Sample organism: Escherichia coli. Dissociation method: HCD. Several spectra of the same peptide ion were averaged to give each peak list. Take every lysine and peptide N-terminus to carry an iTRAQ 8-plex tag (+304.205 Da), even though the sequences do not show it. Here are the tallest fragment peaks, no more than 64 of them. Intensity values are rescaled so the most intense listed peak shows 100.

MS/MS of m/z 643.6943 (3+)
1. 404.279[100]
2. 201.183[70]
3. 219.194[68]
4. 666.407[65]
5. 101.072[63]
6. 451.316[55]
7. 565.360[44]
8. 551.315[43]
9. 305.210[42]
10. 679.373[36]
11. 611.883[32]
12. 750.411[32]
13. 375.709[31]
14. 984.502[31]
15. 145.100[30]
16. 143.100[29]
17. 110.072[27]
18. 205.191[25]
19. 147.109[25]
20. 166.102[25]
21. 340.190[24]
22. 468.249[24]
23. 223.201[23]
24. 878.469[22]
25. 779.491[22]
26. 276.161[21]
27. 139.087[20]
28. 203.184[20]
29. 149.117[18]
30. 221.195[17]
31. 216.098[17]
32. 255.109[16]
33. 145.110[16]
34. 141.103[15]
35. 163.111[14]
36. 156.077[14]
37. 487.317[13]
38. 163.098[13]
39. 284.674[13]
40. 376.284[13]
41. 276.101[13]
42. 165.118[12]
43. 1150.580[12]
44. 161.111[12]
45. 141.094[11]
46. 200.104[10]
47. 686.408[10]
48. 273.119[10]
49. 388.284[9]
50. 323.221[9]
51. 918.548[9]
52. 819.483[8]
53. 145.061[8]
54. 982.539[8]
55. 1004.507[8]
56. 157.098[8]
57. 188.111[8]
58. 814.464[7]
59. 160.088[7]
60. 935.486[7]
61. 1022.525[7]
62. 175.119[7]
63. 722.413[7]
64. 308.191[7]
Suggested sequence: VM[Oxidation]QAQGSQLTNK
Est. probability: 0.99
PTMs: oxidation on M2
Molecular formula: C67[13C]14H141N23[15N]2O26S
Source protein: Serine hydroxymethyltransferase (glyA, P0A825)
Protein positions: 43-54
Residues whose order the peaks leave open: none
Explained peaks:
- 451.316: y_1
- 565.360: y_2
- 666.407: y_3
- 779.491: y_4
- 404.279: b_1
- 551.315: b_2
- 679.373: b_3
- 750.411: b_4
- 878.469: b_5
- 935.486: b_6
- 1022.525: b_7
- 1150.580: b_8
- 487.317: b_2-CH4SO
- 686.408: b_4-CH4SO
- 814.464: b_5-CH4SO
- 1004.507: b_7-H2O
- 376.284: a_1
- 722.413: a_4
- 255.109: internal QGS-H2O
- 273.119: internal QGS
- 101.072: imm(Q)
- 305.210: cleaved tag